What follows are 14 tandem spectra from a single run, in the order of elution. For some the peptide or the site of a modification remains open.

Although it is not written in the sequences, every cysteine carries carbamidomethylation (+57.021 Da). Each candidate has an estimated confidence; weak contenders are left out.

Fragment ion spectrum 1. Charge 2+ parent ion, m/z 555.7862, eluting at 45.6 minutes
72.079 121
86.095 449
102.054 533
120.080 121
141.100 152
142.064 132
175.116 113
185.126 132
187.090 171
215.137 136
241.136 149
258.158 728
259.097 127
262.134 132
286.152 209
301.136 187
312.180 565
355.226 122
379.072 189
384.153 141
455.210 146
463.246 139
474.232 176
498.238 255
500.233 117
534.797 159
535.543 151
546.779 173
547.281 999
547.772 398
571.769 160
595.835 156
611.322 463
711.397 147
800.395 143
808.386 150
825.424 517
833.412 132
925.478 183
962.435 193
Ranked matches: {"WVDVLADHR": "very strong"}
Ions assigned: precursor-NH3^2 547.281; a2 258.158; y2 312.180; y7 825.424; y5 611.322; Imm-L/I 86.095; y4 498.238; b2 286.152; precursor-H2O^2 546.779; y7-NH3 808.386; int(LA) 185.126; Imm-V 72.079; y1 175.116

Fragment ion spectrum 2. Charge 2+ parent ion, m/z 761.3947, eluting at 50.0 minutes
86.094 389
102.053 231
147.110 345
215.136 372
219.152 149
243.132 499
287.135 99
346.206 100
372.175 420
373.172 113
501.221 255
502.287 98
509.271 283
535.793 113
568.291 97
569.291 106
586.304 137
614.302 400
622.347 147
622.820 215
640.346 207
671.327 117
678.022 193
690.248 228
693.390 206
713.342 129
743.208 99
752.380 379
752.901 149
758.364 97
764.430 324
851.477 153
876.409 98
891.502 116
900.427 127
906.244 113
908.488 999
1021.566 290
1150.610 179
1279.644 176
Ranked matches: {"IEEELGSAAIYAGAK": "very strong"}
Ions assigned: y10 908.488; b2 243.132; b3 372.175; b5 614.302; Imm-L/I 86.094; precursor-H2O^2 752.380; a2 215.136; y1 147.110; y8 764.430; y11 1021.566; y5 509.271; b4 501.221; y7 693.390; y12 1150.610; y13 1279.644; y9 851.477; y6 622.347; a5 586.304; b9 900.427; b6 671.327; y4 346.206; int(GSAA) 287.135; y11-H2O^2 502.287; b7 758.364

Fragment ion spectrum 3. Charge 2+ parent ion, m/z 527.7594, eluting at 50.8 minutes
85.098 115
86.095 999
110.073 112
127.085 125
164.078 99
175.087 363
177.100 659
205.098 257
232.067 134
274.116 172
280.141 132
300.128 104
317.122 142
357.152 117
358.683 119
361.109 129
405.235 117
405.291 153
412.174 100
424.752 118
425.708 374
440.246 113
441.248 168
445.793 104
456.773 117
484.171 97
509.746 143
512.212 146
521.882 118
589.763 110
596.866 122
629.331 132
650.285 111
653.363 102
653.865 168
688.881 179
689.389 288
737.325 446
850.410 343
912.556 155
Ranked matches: {"GFICAEVMK": "moderate"}
Ions assigned: Imm-L/I 86.095; a2 177.100; y6 737.325; y7^2 425.708; y7 850.410; b2 205.098

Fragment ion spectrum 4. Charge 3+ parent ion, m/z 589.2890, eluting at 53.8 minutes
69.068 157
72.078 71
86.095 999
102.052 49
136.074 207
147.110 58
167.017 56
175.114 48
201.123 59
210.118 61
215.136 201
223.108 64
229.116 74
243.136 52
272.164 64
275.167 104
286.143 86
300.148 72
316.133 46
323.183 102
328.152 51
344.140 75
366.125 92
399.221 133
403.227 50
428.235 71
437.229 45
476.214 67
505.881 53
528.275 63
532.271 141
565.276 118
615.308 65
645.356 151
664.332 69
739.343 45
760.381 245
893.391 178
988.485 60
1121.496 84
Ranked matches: {"LEGVESYDIDIEQQK": "very strong"}
Ions assigned: Imm-L/I 86.095; y6 760.381; Imm-Y 136.074; a2 215.136; b8 893.391; y5 645.356; y4 532.271; b4 399.221; y2 275.167; y5^2 323.183; b10 1121.496; int(VE) 229.116; y7-H2O^2 428.235; Imm-V 72.078; b6 615.308; a3 272.164; b5 528.275; y8 988.485; int(VE-CO) 201.123; y1 147.110; b2 243.136; y3 403.227; y7^2 437.229

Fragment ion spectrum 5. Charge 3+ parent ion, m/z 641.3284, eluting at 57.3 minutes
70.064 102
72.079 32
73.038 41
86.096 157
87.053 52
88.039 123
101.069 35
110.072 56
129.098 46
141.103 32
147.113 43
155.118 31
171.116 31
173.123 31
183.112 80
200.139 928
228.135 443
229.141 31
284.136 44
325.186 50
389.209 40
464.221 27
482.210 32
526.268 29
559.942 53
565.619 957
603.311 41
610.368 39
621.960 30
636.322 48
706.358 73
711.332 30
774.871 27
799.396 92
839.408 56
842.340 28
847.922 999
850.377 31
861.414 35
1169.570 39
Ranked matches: {"NLPWFRPENLEHNQK": "strong"}
Ions assigned: y13^2 847.922; y13^3 565.619; a2 200.139; b2 228.135; Imm-L/I 86.096; Imm-P 70.064; y12^2 799.396; y11^2 706.358; y13-NH3^2 839.408; Imm-H 110.072; b3 325.186; y1 147.113; y14^3 603.311; y3 389.209; y4 526.268

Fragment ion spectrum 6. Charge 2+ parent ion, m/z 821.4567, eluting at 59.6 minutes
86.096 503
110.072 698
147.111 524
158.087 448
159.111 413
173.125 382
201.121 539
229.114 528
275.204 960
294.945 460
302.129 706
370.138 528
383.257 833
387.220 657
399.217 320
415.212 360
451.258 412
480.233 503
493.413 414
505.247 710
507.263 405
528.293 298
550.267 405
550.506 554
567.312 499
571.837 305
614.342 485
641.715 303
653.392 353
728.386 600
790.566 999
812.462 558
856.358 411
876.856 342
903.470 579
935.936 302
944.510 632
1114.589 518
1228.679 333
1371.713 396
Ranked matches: {"SVDILGLGTGPEVEKK": "strong"}
Ions assigned: y2 275.204; b3 302.129; y3-NH3 387.220; y14^2 728.386; y1 147.111; y11 1114.589; Imm-L/I 86.096; b6-H2O 567.312; y12^2 614.342; a2 159.111; b4 415.212; int(DILG) 399.217; b5 528.293

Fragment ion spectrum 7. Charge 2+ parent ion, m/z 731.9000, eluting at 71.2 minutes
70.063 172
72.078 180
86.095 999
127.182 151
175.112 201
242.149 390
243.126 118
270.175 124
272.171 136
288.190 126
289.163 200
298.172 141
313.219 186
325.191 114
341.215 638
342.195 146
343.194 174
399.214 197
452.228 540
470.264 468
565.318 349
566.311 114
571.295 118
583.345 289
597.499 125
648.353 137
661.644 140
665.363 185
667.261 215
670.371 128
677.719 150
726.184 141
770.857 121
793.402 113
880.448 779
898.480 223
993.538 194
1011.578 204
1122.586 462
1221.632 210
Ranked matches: {"AGIVEISEVIYNR": "very strong"}
Ions assigned: Imm-L/I 86.095; y7 880.448; b4 341.215; y3 452.228; b5 470.264; y9 1122.586; b3 242.149; y4 565.318; b6 583.345; b9 898.480; y10 1221.632; b10 1011.578; y2 289.163; y8 993.538; Imm-V 72.078; b7 670.371

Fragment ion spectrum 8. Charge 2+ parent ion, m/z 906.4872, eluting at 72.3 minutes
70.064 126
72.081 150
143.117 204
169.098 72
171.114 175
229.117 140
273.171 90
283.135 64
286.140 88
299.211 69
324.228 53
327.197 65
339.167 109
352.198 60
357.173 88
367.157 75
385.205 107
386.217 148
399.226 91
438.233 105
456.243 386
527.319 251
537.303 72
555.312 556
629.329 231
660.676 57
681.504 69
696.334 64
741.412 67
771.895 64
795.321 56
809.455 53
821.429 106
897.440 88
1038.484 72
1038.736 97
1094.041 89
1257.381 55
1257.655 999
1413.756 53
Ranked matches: {"AVVEGVPANSFLEINPR": "strong"}
Ions assigned: y11 1257.655; b6 555.312; b5 456.243; a6 527.319; y11^2 629.329; a2 143.117; b2 171.114; Imm-V 72.081; y3 386.217; int(VE) 229.117; Imm-P 70.064; int(EIN-H2O) 339.167; int(VVEG) 385.205; y15^2 821.429; b5-H2O 438.233; b4 399.226; int(EIN) 357.173; int(VEG) 286.140; int(PA) 169.098; b6-H2O 537.303; y6 741.412; y14^2 771.895; y13 1413.756

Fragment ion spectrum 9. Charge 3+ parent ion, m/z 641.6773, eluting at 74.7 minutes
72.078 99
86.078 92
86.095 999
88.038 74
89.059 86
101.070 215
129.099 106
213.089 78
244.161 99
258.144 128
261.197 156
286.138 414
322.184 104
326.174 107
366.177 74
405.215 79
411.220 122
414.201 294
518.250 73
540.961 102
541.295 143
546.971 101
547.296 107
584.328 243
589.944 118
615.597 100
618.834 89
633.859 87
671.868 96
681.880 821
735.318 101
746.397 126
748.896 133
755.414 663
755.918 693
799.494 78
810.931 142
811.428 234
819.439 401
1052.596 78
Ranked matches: {"DGIQFPDVIHAFKPNPK": "strong"}
Ions assigned: Imm-L/I 86.095; y12^2 681.880; y13^2 iso1 755.918; y13^2 755.414; b3 286.138; y14^2 819.439; b4 414.201; y15^3 584.328; y14-NH3^2 iso1 811.428; Imm-Q 101.070; y14-NH3^2 810.931; a3 258.144; y13-H2O^2 746.397; int(IHA) 322.184; y2 244.161; Imm-V 72.078; a1 88.038

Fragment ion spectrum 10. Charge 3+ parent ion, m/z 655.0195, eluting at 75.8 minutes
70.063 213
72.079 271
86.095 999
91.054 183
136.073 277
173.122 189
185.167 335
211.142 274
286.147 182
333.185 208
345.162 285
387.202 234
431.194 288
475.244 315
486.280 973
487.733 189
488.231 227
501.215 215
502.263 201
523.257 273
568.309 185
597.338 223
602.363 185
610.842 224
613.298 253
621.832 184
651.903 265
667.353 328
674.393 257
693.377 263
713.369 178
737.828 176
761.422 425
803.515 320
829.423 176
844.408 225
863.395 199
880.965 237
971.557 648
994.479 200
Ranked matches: {"KHSEFISYPISLWVEK": "strong"}
Ions assigned: Imm-L/I 86.095; y8^2 486.280; y8 971.557; y6 761.422; Imm-Y 136.073; Imm-V 72.079; y5 674.393; int(SLW) 387.202; b8-NH3^2 488.231; int(PISLW) 597.338; Imm-P 70.063; b7 829.423

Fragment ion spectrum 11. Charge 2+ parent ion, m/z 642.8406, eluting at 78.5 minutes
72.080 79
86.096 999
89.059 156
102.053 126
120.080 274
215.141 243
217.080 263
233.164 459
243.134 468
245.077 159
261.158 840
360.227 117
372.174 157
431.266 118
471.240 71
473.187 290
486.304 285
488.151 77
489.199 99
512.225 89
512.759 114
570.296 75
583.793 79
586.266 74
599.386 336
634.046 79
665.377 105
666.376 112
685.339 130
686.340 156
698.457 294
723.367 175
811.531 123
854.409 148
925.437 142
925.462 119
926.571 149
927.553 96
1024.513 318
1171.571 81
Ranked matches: {"LFVAMFDSLNK": "very strong"}
Ions assigned: Imm-L/I 86.096; b2 261.158; a2 233.164; b9 1024.513; Imm-F 120.080; y6 723.367; y7 854.409; y8 925.437; b4 431.266; b3 360.227; y9^2 512.759; y10 1171.571; Imm-V 72.080
Probably mixed in: DELDIVIPTIR (2+), giving b2 245.077; b4 473.187; y4 486.304; b5 586.266; y5 599.386; b6 685.339; y6 698.457; y7 811.531

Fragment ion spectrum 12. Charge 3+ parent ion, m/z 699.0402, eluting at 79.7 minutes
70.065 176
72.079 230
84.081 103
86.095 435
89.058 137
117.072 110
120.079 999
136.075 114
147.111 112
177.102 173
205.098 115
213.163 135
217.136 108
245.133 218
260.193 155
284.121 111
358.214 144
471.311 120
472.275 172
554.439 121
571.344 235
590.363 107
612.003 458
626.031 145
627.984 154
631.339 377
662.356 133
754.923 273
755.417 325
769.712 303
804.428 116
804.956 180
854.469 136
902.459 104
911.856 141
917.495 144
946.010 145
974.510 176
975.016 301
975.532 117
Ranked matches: {"FGGPEVLELRPDVDVPDLK": "strong"}
Ions assigned: Imm-F 120.079; y16^3 612.003; Imm-L/I 86.095; b18^2 975.016; y13^2 754.923; y5 571.344; Imm-V 72.079; Imm-P 70.065; y18^2 974.510; a2 177.102; y4 472.275; y2 260.193; y17^2 946.010; y16^2 917.495; b2 205.098; y1 147.111; int(GPE) 284.121; Imm-K-NH3 84.081

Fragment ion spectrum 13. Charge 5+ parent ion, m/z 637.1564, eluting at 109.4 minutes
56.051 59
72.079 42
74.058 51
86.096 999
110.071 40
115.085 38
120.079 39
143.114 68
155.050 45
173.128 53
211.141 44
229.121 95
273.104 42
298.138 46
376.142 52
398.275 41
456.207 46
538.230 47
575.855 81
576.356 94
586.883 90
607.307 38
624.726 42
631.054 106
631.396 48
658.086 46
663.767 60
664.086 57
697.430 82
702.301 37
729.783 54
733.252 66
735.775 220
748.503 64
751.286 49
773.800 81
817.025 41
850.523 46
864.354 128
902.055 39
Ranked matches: {"AAMGTM(+15.99)DGIIDTVSAVHPLLPLIGLLKPHGK": "weak", "AAM(+15.99)GTMDGIIDTVSAVHPLLPLIGLLKPHGK": "weak"}
Too few site-determining ions to place the modification firmly.
Ions assigned for the first candidate: Imm-L/I 86.096; y21^3 735.775; b9 864.354; int(ID) 229.121; y11^2 586.883; y20^3 697.430; b8-H2O 733.252; y14^2 748.503; b8 751.286; Imm-V 72.079; y15^2 817.025; Imm-H 110.071; y17^2 902.055; a2 115.085

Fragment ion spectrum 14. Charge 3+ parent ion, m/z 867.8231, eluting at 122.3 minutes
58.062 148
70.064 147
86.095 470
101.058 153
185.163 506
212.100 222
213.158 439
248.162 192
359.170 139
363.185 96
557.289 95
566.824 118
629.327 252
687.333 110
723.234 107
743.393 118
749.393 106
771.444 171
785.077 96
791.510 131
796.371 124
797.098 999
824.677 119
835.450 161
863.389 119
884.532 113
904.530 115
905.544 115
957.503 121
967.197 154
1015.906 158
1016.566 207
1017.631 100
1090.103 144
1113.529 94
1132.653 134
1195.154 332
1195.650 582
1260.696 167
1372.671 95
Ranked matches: {"VIPNFPKPGIMFQDITTLLLDTK": "strong"}
Ions assigned: y21^3 797.098; y21^2 iso1 1195.650; a2 185.163; Imm-L/I 86.095; b2 213.158; y21^2 1195.154; y2 248.162; y11 1260.696; Imm-P 70.064; int(PNF) 359.170; y10 1132.653; y10^2 566.824; y8 904.530; y9 1017.631; y3 363.185

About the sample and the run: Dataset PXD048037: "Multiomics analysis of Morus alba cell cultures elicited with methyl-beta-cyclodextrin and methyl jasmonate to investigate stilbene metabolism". This one is from Morus alba. Sample conditions: material: suspension culture cells; extract: total protein, phenol extraction, tryptic digest; time: 72 h. The protease used was trypsin. MS/MS on 6550 iFunnel Q-TOF LC/MS, fragmentation by CID.